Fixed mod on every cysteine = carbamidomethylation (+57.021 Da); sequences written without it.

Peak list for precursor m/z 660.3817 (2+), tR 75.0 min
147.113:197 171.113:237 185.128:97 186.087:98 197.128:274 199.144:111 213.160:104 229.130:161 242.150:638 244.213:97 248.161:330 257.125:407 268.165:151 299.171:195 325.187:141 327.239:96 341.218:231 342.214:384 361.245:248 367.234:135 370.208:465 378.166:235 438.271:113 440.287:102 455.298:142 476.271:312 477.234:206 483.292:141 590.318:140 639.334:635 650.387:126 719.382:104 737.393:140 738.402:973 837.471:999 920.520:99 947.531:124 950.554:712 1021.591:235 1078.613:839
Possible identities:
1. GALGALVVYDITK	0.99
Modifications: none
Molecular formula: C61H102N14O18
Calculated mass: 1318.7497 Da
Mass error: -0.6 ppm
Source protein: Small GTPase Rab11B (EHI_107250, A0A8U0WPZ4)
Residues: 82-94
Taxon: Entamoeba histolytica
Observed mass: 1318.749 Da
Residues the ladder does not order: G1-L3
Assignments: y1 = 147.113 | y2 = 248.161 | y3 = 361.245 | y4 = 476.271 | y5 = 639.334 | y6 = 738.402 | y7 = 837.471 | y8 = 950.554 | y9 = 1021.591 | y10 = 1078.613 | b3 = 242.150 | b4 = 299.171 | b5 = 370.208 | b6 = 483.292 | a5 = 342.214 | a6 = 455.298 | internal LG = 171.113 | internal AL = 185.128 | internal VV = 199.144 | internal LV = 213.160 | internal GALV = 341.218 | internal VYD = 378.166 | internal VVYD = 477.234
Probably mixed in: NITHLASPLLGNVGTVFVK [z=3] - y6 = 650.387 | b7 = 737.393 | y9 = 920.520 | b9 = 947.531

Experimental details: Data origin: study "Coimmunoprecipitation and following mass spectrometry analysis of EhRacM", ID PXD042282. The sample was taken from Entamoeba histolytica HM-1:IMSS. Experimental condition: strain: HM-1:IMSS; material: trophozoites; genotype: HA-EhRacM overexpression; treatment: DSP crosslinking; medium: BIS medium; extract: anti-HA co-immunoprecipitation eluate. The proteins were cleaved with trypsin. Run on Orbitrap Fusion Lumos.